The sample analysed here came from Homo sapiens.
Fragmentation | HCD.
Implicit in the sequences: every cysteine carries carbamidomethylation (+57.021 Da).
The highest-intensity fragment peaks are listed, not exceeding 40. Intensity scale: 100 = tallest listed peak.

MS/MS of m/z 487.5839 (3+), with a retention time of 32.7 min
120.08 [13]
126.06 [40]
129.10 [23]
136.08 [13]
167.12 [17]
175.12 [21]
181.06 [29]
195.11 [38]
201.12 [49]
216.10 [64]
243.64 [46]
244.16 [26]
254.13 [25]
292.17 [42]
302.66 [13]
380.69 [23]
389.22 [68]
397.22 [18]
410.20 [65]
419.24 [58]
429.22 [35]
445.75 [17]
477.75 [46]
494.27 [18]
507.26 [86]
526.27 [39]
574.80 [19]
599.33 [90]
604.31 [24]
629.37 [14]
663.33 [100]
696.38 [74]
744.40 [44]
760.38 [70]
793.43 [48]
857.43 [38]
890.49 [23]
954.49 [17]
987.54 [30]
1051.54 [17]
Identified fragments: 120.08 imm F, 167.12 int(PP-CO), 175.12 y_1, 195.11 int(PP), 216.10 b_2, 292.17 int(PPP), 380.69 y_6^2+, 389.22 int(PPPP), 397.22 y_7-CH4SO^2+, 410.20 b_4, 419.24 y_3, 429.22 y_7^2+, 445.75 y_8-CH4SO^2+, 477.75 y_8^2+, 494.27 y_9-CH4SO^2+, 507.26 b_5, 526.27 y_9^2+, 574.80 y_10^2+, 599.33 y_5-CH4SO, 604.31 b_6, 663.33 y_5, 696.38 y_6-CH4SO, 760.38 y_6, 793.43 y_7-CH4SO, 857.43 y_7, 890.49 y_8-CH4SO, 954.49 y_8, 987.54 y_9-CH4SO, 1051.54 y_9
Peptide: SQPPPPPPPM(+15.99)PFR, 99%
Chemical formula: C68H101N17O17S | Theoretical neutral mass: 1459.7282 Da | Error: +1.1 ppm | Matched intensity: 79% | Bonds covered: 9 of 12 | Neutral mass: 1459.730 Da | Order taken from the database: S1-Q2, P9-M10, P11-F12